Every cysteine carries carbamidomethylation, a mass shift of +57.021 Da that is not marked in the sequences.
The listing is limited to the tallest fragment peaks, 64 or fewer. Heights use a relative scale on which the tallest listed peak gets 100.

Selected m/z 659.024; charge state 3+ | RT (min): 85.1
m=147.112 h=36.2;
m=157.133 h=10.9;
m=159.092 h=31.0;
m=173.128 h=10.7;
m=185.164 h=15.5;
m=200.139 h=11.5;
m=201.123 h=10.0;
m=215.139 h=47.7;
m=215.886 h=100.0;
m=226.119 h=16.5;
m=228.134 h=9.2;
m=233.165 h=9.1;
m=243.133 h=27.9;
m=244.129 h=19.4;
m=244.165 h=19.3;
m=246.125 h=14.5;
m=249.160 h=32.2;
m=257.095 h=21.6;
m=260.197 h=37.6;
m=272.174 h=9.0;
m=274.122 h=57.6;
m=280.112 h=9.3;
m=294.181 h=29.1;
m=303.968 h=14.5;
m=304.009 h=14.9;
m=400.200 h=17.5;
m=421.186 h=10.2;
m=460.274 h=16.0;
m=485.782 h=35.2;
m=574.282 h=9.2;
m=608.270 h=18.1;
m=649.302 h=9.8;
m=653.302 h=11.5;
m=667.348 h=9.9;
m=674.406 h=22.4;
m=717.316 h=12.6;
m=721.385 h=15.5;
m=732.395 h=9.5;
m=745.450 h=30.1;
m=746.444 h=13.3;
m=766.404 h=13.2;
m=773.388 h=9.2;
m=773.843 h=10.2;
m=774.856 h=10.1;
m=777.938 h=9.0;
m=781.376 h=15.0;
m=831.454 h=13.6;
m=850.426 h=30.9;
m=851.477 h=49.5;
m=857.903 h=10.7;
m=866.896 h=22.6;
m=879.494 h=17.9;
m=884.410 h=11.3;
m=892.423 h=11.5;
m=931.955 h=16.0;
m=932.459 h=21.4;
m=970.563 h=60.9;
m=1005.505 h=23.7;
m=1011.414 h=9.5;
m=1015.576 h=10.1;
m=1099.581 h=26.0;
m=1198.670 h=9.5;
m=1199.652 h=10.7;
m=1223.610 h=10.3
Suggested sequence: LCFLDKVEPQATIAEIK 99%
Mods: only the fixed ones
Monoisotopic mass: 1974.0496 Da
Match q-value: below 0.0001
Observed mass: 1974.050 Da
Residues whose order the peaks leave open: L1-C2, P9-Q10, T12-I13, A14-E15
Assignments: y1+ 147.112, a2+ 246.125, y2+ 260.197, b2+ 274.122, b3+ 421.186, y4+ 460.274, y9++ 485.782, b5+ 649.302, y6+ 674.406, y13++ 721.385, y7+ 745.450, y14++ 777.938, y15++ 851.477, y9+ 970.563, b8+ 1005.505, y10+ 1099.581, y11+ 1198.670

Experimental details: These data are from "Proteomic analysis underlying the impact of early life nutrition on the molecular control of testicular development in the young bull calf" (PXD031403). Organism: Bos taurus. Experimental condition: material: testes parenchyma. Digested with trypsin. Spectra were acquired by HCD fragmentation; the instrument was Q Exactive.